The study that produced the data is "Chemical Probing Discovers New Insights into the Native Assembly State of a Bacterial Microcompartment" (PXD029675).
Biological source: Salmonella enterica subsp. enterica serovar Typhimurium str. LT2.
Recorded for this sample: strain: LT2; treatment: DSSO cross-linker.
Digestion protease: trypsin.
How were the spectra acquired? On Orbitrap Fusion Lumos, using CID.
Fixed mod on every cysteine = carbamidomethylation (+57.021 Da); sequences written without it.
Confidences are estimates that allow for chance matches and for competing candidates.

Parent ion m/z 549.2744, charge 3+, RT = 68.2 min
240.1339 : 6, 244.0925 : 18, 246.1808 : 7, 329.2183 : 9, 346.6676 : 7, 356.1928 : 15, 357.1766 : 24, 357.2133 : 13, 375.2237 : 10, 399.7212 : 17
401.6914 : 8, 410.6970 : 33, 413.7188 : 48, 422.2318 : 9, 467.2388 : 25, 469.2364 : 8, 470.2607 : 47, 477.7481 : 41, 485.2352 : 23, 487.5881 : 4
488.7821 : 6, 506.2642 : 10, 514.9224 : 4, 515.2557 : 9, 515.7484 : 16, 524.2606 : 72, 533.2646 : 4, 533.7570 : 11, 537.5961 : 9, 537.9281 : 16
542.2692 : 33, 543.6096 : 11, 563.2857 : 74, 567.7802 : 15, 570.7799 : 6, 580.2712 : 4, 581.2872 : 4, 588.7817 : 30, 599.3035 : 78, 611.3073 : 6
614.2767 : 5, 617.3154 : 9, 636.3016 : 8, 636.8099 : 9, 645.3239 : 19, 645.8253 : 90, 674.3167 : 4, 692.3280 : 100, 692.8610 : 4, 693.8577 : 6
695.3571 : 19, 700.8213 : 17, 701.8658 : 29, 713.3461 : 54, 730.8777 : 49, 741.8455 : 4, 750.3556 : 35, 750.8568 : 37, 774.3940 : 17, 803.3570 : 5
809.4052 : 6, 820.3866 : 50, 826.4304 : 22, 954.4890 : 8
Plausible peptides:
  DQLLENLQEGMEVK (prob. 0.99)
Molecular formula: C69H116N18O26S | Theoretical neutral mass: 1644.8029 Da | Precursor mass error: -0.9 ppm | Matched intensity: 60% | Precursor neutral mass: 1644.801 Da | Stretches of unproven order: D1-Q2, V13-K14
Ions assigned: 246.1808 = y2 +VK, 375.2237 = y3 +E, 506.2642 = y4 +M, 563.2857 = y5 +G, 692.3280 = y6 +E, 346.6676 = y6++, 820.3866 = y7 +Q, 410.6970 = y7++, 467.2388 = y8++ +L, 524.2606 = y9++ +N, 588.7817 = y10++ +E, 645.3239 = y11++ +L, 701.8658 = y12++ +L, 244.0925 = b2 +DQ, 357.1766 = b3 +L, 470.2607 = b4 +L, 599.3035 = b5 +E, 713.3461 = b6 +N, 826.4304 = b7 +L, 954.4890 = b8 +Q, 357.2133 = y3-H2O, 674.3167 = y6-H2O, 803.3570 = y7-NH3, 401.6914 = y7-H2O++, 515.2557 = y9-H2O++, 515.7484 = y9-NH3++, 580.2712 = y10-NH3++, 636.8099 = y11-NH3++, 692.8610 = y12-H2O++, 581.2872 = b5-H2O, 809.4052 = b7-NH3, 356.1928 = int. NLQ, 485.2352 = int. ENLQ